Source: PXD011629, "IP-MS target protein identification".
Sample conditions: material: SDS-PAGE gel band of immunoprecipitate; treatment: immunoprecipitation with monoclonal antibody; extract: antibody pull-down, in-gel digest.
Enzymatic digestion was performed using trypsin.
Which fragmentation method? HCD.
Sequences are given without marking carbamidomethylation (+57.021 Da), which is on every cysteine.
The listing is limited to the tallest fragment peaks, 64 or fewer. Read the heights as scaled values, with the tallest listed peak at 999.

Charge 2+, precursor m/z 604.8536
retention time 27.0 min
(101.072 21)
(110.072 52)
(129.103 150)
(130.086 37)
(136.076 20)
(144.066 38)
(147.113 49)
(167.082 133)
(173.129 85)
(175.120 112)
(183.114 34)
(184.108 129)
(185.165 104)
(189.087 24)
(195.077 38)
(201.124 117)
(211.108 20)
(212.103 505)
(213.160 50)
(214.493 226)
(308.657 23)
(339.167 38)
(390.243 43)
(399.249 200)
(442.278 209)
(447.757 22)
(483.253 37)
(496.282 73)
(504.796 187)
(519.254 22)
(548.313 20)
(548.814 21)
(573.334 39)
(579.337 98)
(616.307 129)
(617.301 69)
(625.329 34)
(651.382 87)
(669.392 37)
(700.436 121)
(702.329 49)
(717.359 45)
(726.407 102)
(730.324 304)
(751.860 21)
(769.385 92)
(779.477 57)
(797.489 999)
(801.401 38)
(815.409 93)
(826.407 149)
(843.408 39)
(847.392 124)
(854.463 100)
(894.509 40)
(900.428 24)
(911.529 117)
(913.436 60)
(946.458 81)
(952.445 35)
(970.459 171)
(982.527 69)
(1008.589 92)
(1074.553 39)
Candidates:
#1 LSPNPPNLTKK, confident
Modifications: none
Error: +0.1 ppm
Share of listed intensity explained: 40%
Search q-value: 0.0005
Protein: SWI/SNF-related matrix-associated actin-dependent regulator of chromatin subfamily A member 4 (SMARCA4, P51532)
Residues: 1451-1461
Order not fixed by the main ion series: P6-K10
Peaks accounted for:
y1-H2O: 129.103
y1-NH3: 130.086
y1: 147.113
a2: 173.129
b2-H2O: 183.114
b2: 201.124
y7-H2O(2+): 390.243
y7(2+): 399.249
y8-NH3(2+): 447.757
y9-NH3(2+): 496.282
y9(2+): 504.796
y10(2+): 548.313
y10(2+) iso1: 548.814
internal-PPNLTK: 651.382
y6: 700.436
y7-H2O: 779.477
y7: 797.489
y8-NH3: 894.509
y8: 911.529
y9: 1008.589